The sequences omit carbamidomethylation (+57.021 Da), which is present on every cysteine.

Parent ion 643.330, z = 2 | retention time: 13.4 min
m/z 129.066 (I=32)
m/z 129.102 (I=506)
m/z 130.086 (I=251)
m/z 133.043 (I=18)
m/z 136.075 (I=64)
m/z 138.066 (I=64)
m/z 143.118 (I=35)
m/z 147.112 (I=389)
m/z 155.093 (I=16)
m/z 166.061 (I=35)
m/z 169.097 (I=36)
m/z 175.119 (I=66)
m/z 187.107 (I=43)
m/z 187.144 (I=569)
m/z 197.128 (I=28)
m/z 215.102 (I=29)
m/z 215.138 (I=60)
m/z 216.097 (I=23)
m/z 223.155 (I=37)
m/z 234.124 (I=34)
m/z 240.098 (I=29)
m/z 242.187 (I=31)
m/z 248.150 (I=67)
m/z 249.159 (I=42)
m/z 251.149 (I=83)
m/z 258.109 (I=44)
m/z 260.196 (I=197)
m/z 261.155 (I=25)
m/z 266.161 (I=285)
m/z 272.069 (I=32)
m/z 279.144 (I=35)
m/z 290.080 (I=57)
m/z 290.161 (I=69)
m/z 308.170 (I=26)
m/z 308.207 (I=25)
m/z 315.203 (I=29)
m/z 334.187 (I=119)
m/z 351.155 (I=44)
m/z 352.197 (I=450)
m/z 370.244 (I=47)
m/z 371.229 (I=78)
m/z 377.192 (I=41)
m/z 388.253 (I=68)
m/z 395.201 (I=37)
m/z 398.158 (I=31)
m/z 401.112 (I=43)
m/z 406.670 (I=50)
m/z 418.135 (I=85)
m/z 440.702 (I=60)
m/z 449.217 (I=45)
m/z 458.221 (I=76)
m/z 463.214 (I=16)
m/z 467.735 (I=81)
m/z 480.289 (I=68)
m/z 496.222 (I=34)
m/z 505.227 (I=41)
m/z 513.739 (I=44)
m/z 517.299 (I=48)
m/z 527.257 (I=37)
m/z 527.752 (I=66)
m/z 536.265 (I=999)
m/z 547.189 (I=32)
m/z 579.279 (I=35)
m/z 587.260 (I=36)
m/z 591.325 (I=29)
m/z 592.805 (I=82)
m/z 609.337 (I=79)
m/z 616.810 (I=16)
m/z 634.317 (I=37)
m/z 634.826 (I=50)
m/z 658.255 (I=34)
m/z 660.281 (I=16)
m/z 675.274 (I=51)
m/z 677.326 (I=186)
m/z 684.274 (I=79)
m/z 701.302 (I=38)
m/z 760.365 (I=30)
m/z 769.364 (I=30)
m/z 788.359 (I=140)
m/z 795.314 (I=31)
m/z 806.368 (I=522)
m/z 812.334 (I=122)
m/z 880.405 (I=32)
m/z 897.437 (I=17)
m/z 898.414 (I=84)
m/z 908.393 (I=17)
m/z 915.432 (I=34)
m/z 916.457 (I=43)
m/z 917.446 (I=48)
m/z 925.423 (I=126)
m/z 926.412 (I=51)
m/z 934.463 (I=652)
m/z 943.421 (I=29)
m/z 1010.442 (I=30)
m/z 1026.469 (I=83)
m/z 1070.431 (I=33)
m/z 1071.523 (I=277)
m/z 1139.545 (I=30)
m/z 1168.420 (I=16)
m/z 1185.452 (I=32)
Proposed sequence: TLHKECEQLK
Assignment confidence: 99%
Monoisotopic mass: 1284.6496 Da | Matched intensity: 77% | Bond coverage: 9 of 9 | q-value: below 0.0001 | Organism: Mus musculus | Order not fixed by the main ion series: none
Matched peaks: 129.102 (y1-H2O+), 130.086 (y1-NH3+), 133.043 (immonium C(cam)), 147.112 (y1+), 187.144 (a2+), 197.128 (b2-H2O+), 215.138 (b2+), 223.155 (internal LH-CO), 240.098 (internal EQ-H2O), 242.187 (y2-H2O+), 251.149 (internal LH), 258.109 (internal EQ), 260.196 (y2+), 266.161 (internal HK), 272.069 (internal EC-H2O), 290.080 (internal EC), 334.187 (b3-H2O+), 352.197 (b3+), 370.244 (y3-H2O+), 371.229 (y3-NH3+), 377.192 (internal HKE-H2O), 388.253 (y3+), 395.201 (internal HKE), 418.135 (internal CEQ), 440.702 (b7-H2O++), 467.735 (y7++), 480.289 (b4+), 505.227 (b8-NH3++), 513.739 (b8++), 517.299 (y4+), 527.257 (y8-H2O++), 527.752 (y8-NH3++), 536.265 (y8++), 591.325 (b5-H2O+), 592.805 (y9++), 609.337 (b5+), 677.326 (y5+), 769.364 (b6+), 788.359 (y6-H2O+), 806.368 (y6+), 898.414 (b7+), 916.457 (y7-H2O+), 934.463 (y7+), 1026.469 (b8+), 1071.523 (y8+), 1139.545 (b9+)

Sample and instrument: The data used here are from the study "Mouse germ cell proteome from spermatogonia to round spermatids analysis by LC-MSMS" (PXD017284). Biological source: Mus musculus. Experimental condition: material: male germ cells; time: round spermatids; fraction: fraction 1. Peptides were generated by digestion with trypsin. Fragmentation by HCD; spectra measured on Q Exactive HF.